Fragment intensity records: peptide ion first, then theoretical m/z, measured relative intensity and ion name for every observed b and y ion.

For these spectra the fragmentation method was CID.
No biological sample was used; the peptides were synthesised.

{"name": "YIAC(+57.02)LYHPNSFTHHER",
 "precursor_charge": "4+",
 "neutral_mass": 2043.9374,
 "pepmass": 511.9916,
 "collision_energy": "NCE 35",
 "masses": [175.12,193.43,221.11,227.11,276.14,277.15,289.64,304.16,305.15,340.17,343.16,348.19,375.51,421.20,441.22,461.22,475.55,508.22,535.58,562.77,566.59,566.77,578.28,581.27,590.27,621.31,624.28,627.97,631.29,679.33,712.83,734.34,769.37,784.37,802.87,826.40,849.38,871.40,884.90,913.43,921.43,1018.48,1027.47,1124.52,1132.52],
 "heights": [3,1,1,1,1,48,1,1,1,1,1,11,6,7,2,21,15,1,1,17,59,59,2,1,999,3,15,46,6,1,14,1,22,4,1,1,1,1,1,1,1,1,1,1,1],
 "assignment": ["y1","y4+++","y3++","y5+++","y6+++","b2","y4++","y2","y7+++","y5++","y8+++","b3","y9+++","y10+++","y3","b7++","y11+++","b4","b13+++","y9++","y13+++","b9++","y4","b14+++","y14+++","b5","b15+++","y15+++","y10++","y5","y11++","b12++","y12++","b6","b13++","y6","y13++","b14++","y14++","y7","b7","b8","y8","y9","b9"]}

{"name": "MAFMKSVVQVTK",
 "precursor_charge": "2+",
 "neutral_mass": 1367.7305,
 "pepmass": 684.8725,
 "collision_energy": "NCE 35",
 "masses": [203.08,248.16,337.22,347.23,348.66,350.15,398.20,444.78,475.29,481.19,510.30,511.76,561.30,574.36,583.83,609.29,611.82,619.35,673.42,696.32,760.46,795.39,888.55,894.46,1019.59,1022.52,1121.58,1166.66,1222.63,1237.70],
 "heights": [43,126,17,143,36,585,20,191,183,133,125,44,32,229,525,99,144,184,288,91,999,62,575,218,274,143,150,120,219,16],
 "assignment": ["b2","y2","y6++","y3","b6++","b3","b7++","y8++","y4","b4","y9++","b9++","b10++","y5","y10++","b5","b11++","y11++","y6","b6","y7","b7","y8","b8","y9","b9","b10","y10","b11","y11"]}

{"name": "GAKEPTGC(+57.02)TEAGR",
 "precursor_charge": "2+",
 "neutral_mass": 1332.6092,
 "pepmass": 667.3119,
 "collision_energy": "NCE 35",
 "masses": [232.14,257.16,303.18,321.17,347.15,386.20,432.22,451.71,474.71,516.23,533.27,539.24,551.75,580.26,584.30,603.28,638.80,641.33,693.30,750.32,801.36,851.37,902.40,948.42,1031.45,1077.46,1102.48,1159.50,1205.56],
 "heights": [6,54,37,1,3,321,16,1,15,4,25,17,4,11,7,74,7,14,19,26,8,32,8,999,16,181,17,5,5],
 "assignment": ["y2","b3","y3","b7++","y6++","b4","y4","b9++","y9++","b10++","y5","y10++","b11++","b12++","b6","y11++","y12++","b7","y6","y7","b8","y8","b9","y9","b10","y10","b11","b12","y11"]}

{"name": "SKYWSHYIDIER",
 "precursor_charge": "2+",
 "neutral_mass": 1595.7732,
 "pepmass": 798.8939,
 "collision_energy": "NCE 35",
 "masses": [304.16,379.20,395.19,404.71,417.25,473.24,516.76,532.27,533.26,565.28,590.77,609.80,645.36,647.32,652.31,691.33,711.84,755.38,789.37,808.42,945.48,952.43,1032.51,1065.52,1180.54,1218.59,1293.63,1381.65,1422.67,1509.75],
 "heights": [33,123,5,1,500,82,97,204,42,142,8,100,269,9,85,999,18,118,403,428,600,160,941,130,443,588,45,213,108,1],
 "assignment": ["y2","b3","b6++","y6++","y3","y7++","y8++","y4","b8++","b4","b9++","y9++","y5","b10++","b5","y10++","b11++","y11++","b6","y6","y7","b7","y8","b8","b9","y9","b10","y10","b11","y11"]}

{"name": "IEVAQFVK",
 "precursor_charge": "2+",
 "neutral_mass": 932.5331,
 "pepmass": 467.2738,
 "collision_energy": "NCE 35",
 "masses": [147.11,243.13,246.18,261.16,296.68,342.20,346.21,393.25,410.73,413.24,521.31,541.30,592.35,688.37,691.41,787.43,820.46],
 "heights": [19,476,10,1,1,70,11,26,5,19,43,13,210,10,999,47,79],
 "assignment": ["y1","b2","y2","y4++","y5++","b3","y6++","y3","y7++","b4","y4","b5","y5","b6","y6","b7","y7"]}

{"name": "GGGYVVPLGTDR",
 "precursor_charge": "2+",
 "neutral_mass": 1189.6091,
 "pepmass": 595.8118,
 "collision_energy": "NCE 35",
 "masses": [172.07,175.12,290.15,335.14,379.21,391.19,428.75,434.20,448.22,510.28,533.27,538.79,561.30,567.30,630.32,658.35,743.41,757.42,800.43,856.49,901.48,1016.50,1019.55],
 "heights": [1,2,14,82,4,10,2,244,41,17,689,16,10,9,6,999,38,433,13,210,13,5,2],
 "assignment": ["b3","y1","y2","b4","y7++","y3","y8++","b5","y4","y9++","b6","y10++","y5","y11++","b7","y6","b8","y7","b9","y8","b10","b11","y9"]}

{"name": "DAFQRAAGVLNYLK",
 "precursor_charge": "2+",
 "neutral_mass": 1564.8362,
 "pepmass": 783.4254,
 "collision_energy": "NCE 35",
 "masses": [260.20,334.14,380.69,409.20,423.26,439.26,458.74,462.20,474.78,515.28,537.30,552.83,572.30,616.86,618.30,650.39,653.83,689.34,690.39,710.37,725.91,749.46,760.37,806.48,817.40,877.51,916.46,948.55,1029.55,1104.65,1143.59,1232.71,1306.65,1379.78,1419.74],
 "heights": [40,20,1,7,63,5,46,7,3,39,92,10,44,21,76,172,330,63,96,12,999,24,146,87,80,57,404,74,254,22,270,8,206,2,197],
 "assignment": ["y2","b3","b7++","b8++","y3","y8++","b9++","b4","y9++","b10++","y4","y10++","b11++","y11++","b5","y5","b12++","b6","y12++","b13++","y13++","y6","b7","y7","b8","y8","b9","y9","b10","y10","b11","y11","b12","y12","b13"]}

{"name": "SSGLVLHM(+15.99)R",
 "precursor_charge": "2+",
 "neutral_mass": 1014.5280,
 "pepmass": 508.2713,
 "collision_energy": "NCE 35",
 "masses": [175.07,175.12,232.09,286.65,322.15,336.19,345.18,392.73,421.22,421.24,444.25,459.21,464.76,557.33,572.30,671.37,694.39,784.45,841.42,841.47,928.50],
 "heights": [80,80,205,28,271,93,286,84,666,666,289,651,197,107,999,772,250,35,135,135,1],
 "assignment": ["b2","y1","b3","y4++","y2","y5++","b4","y6++","b8++","y7++","b5","y3","y8++","b6","y4","y5","b7","y6","b8","y7","y8"]}

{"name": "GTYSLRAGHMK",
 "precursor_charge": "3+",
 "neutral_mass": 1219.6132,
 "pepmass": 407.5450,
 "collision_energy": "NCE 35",
 "masses": [147.11,159.08,208.11,272.14,278.15,322.14,350.19,375.20,406.73,450.25,472.23,472.24,531.78,537.76,543.27,582.30,678.36,699.37,806.42],
 "heights": [19,83,3,15,18,25,19,30,2,193,24,24,999,20,19,15,2,2,1],
 "assignment": ["y1","b2","y3++","y5++","y2","b3","y6++","b7++","y7++","y8++","y4","b9++","y9++","b10++","y5","y10++","b6","y6","b8"]}

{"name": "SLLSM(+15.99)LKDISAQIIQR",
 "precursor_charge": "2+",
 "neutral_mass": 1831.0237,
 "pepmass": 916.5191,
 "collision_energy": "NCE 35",
 "masses": [303.18,314.21,401.24,416.26,509.29,522.30,529.35,548.27,586.34,588.32,642.89,652.35,657.40,661.36,708.89,716.40,728.44,759.92,765.43,789.45,815.47,816.46,829.46,873.00,904.48,928.56,1017.56,1043.58,1104.60,1171.68,1175.63,1284.76,1303.69,1416.78,1431.80,1518.83,1529.86,1631.91,1657.92],
 "heights": [59,20,21,148,19,7,141,30,38,18,34,6,166,70,21,100,397,195,20,59,766,565,36,125,238,486,226,999,95,494,56,219,62,90,31,41,49,8,49],
 "assignment": ["y2","b3","b4","y3","b9++","y9++","y4","b5","y10++","b11++","y11++","b12++","y5","b6","b13++","y12++","y6","y13++","b14++","b7","y7","y14++","b15++","y15++","b8","y8","b9","y9","b10","y10","b11","y11","b12","b13","y12","y13","b14","y14","b15"]}

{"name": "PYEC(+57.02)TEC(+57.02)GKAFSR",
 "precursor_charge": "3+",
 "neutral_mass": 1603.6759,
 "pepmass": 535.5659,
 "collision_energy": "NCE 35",
 "masses": [175.12,205.11,240.63,261.12,262.15,333.19,390.17,409.22,413.21,477.73,480.26,528.25,550.20,563.22,608.35,651.24,665.37,672.79,715.79,754.32,780.29,825.40,940.32,954.45,997.34,1055.49,1125.43,1196.47,1215.52],
 "heights": [9,1,2,140,41,18,81,65,202,24,181,90,19,5,555,18,83,854,1,999,36,60,8,24,8,22,3,1,4],
 "assignment": ["y1","y3++","y4++","b2","y2","y6++","b3","y3","y7++","y8++","y4","y9++","b4","b9++","y5","b5","y6","y11++","b12++","y12++","b6","y7","b7","y8","b8","y9","b9","b10","y10"]}

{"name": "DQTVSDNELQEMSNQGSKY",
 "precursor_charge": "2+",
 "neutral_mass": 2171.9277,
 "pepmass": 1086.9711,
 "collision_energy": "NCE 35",
 "masses": [310.18,345.14,397.21,444.21,454.23,522.23,531.24,582.29,646.27,696.33,760.31,764.34,783.36,865.37,889.35,914.40,965.43,996.43,1002.44,1043.45,1130.50,1171.50,1259.54,1284.59,1390.58,1413.63,1477.61,1527.67,1591.65,1642.70,1719.71,1729.73,1776.73,1828.80,1863.77,1929.85],
 "heights": [48,39,18,56,161,62,138,132,64,316,39,104,772,197,186,548,248,649,170,999,160,299,214,282,368,47,184,116,72,153,259,500,17,99,60,17],
 "assignment": ["y2","b3","y3","b4","y4","y9++","b5","y5","b6","y6","b7","y13++","y7","y15++","b8","y8","y17++","b18++","b9","y9","b10","y10","b11","y11","b12","y12","b13","y13","b14","y14","b15","y15","b16","y16","b17","y17"]}

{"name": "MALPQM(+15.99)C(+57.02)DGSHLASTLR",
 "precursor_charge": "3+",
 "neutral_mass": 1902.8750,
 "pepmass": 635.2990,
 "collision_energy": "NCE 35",
 "masses": [195.13,203.08,238.65,274.16,288.20,316.17,389.25,399.24,413.22,471.26,476.28,528.78,541.28,547.32,608.79,622.75,660.40,679.29,682.31,688.32,714.81,746.34,758.32,794.86,797.46,808.85,848.35,851.41,865.39,884.49,886.92,941.52,963.37,1020.39,1056.54,1107.43,1216.57,1244.49,1357.57,1363.61,1491.67],
 "heights": [1,56,2,5,4,127,6,9,7,73,24,23,7,25,35,33,30,19,41,7,14,27,3,999,16,5,7,184,11,4,83,11,23,1,1,2,1,1,1,1,1],
 "assignment": ["y3++","b2","y4++","y5++","y2","b3","y3","y7++","b4","y9++","y4","y10++","b5","y5","y11++","b11++","y6","b12++","y12++","b6","b13++","y13++","b14++","y14++","y7","b15++","b7","y15++","b16++","y8","y16++","y9","b8","b9","y10","b10","y11","b11","b12","y12","y13"]}